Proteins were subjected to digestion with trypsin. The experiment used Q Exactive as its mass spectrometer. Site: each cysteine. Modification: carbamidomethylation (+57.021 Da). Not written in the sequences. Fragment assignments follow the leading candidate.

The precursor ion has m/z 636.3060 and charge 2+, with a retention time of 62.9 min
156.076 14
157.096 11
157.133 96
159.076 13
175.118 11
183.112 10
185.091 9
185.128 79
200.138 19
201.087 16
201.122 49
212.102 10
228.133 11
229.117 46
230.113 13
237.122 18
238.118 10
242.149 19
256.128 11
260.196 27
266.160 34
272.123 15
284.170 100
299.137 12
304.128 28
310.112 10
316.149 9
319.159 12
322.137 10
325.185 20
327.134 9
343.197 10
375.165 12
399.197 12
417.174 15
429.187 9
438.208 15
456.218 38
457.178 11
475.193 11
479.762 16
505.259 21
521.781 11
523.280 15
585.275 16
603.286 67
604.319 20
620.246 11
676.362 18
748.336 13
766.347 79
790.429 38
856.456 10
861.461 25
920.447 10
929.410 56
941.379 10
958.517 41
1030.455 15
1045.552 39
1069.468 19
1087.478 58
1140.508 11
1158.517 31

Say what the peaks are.
284.17 = y2 | 399.20 = y3 | 456.22 = y4 | 603.29 = y5 | 766.35 = y6 | 929.41 = y7 | 1030.46 = y8 | 1087.48 = y9 | 1158.52 = y10 | 185.13 = b2 | 242.15 = b3 | 343.20 = b4 | 266.16 = y2-18 | 438.21 = y4-18 | 585.28 = y5-18 | 748.34 = y6-18 | 375.17 = y6-17(2+) | 1069.47 = y9-18 | 1140.51 = y10-18 | 325.19 = b4-18 | 157.13 = a2 | 159.08 = internal GT | 212.10 = internal AGT-18 | 230.11 = internal AGT | 299.14 = internal YY-28 | 304.13 = internal GTY-18 | 310.11 = internal GDH | 322.14 = internal GTY | 327.13 = internal YY | 457.18 = internal FGDH

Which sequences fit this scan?
* LAGTYYFGDHK: 99%

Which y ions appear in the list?
y2, y3, y4, y5, y6, y7, y8, y9 and y10.

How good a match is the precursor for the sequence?
The error is -0.6 ppm, given a calculated m/z of 636.3064.